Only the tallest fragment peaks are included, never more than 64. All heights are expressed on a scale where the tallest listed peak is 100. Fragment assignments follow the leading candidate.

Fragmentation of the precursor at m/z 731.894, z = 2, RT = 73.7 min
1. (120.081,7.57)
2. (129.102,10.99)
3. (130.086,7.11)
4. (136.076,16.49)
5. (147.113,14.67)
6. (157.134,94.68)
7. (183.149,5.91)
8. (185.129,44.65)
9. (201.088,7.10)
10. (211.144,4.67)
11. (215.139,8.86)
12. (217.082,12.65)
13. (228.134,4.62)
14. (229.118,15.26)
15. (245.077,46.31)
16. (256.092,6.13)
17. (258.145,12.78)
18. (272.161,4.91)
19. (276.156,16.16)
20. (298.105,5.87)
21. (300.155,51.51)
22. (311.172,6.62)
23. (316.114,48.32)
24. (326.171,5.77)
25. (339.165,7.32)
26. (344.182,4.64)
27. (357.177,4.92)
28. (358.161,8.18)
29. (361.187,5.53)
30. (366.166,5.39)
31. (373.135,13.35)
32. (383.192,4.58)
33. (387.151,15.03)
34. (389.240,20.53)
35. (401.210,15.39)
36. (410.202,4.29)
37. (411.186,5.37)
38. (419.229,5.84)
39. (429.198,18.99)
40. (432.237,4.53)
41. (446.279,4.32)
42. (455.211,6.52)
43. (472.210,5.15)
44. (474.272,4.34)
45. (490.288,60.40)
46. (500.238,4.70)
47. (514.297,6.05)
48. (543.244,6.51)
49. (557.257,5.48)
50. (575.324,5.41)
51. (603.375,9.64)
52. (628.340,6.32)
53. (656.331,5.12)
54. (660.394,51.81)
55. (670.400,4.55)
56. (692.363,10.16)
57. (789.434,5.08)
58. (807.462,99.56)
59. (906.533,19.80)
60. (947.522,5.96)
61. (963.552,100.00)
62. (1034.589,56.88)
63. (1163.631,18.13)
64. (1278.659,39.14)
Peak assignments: y9 (963.552), y7 (807.462), a2 (157.134), y4 (490.288), y10 (1034.589), y6 (660.394), b3 (300.155), DEA internal (316.114), DE internal (245.077), b2 (185.129), y12 (1278.659), y3 (389.240), y8 (906.533), b4 (429.198), y11 (1163.631), y2 (276.156), LD internal (229.118), y1 (147.113), DEAG internal (373.135), y2-H2O (258.145), DE-CO internal (217.082), y1-H2O (129.102), y5 (603.375), IT internal (215.139), LDE internal (358.161), Imm-F (120.081), y1-NH3 (130.086), EA internal (201.088), DEA-H2O internal (298.105), FGIT internal (419.229), TLE-H2O internal (326.171), GVFG internal (361.187), b6 (557.257), b4-H2O (411.186), b7 (656.331), EAGV internal (357.177), a3 (272.161), b5 (500.238), TLE internal (344.182), AGV internal (228.134)
Candidates, best first: {"ALDEAGVFGITLEK": "99%"}
Monoisotopic mass: 1461.7715 Da
Intensity explained: 85%
Backbone bonds with an ion: 12 of 13
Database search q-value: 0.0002
Organism: Segatella baroniae
Measured neutral mass: 1461.773 Da
Residues the ladder does not order: A1-L2

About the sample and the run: Source organism: Segatella baroniae B14. The peptides come from proteins digested with trypsin. MS2 spectra: HCD, acquired on Q Exactive HF.